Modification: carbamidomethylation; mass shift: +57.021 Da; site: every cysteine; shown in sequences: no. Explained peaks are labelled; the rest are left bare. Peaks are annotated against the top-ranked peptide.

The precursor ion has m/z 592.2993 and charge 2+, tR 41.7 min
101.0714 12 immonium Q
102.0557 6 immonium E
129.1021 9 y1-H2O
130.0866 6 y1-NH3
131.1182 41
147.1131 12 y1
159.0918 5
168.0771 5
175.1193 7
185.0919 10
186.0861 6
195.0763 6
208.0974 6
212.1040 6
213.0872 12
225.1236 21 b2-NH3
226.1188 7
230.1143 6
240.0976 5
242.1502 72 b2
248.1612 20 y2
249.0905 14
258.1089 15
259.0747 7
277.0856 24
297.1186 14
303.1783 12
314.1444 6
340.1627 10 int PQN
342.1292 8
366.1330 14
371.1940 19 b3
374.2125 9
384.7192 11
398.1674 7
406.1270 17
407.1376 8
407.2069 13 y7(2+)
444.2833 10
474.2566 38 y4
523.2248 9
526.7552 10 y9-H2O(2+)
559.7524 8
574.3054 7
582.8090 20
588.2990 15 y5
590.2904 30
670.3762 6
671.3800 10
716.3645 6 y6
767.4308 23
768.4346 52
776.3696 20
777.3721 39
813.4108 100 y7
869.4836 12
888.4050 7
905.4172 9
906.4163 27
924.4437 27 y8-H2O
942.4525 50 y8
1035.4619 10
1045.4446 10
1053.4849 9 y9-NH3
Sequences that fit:
  LQEPQNPETK: very strong, 99%
PTMs: none
Elemental formula: C50H82N14O19
Calculated monoisotopic mass: 1182.5881 Da
Backbone bonds with an ion: 7 of 9
From protein: 28S rRNA (uridine-N(3))-methyltransferase (SPOUT1, A0A1L1RXE7)
Position in protein: 323-332
Observed mass: 1182.584 Da
Order not fixed by the main ion series: L1-Q2, P7-E8

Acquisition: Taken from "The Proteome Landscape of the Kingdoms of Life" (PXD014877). Sample conditions: organism: Gallus gallus; fraction: high-pH fraction 7. Enzyme used for proteolysis: trypsin. Spectra were acquired by HCD fragmentation; the instrument was Q Exactive.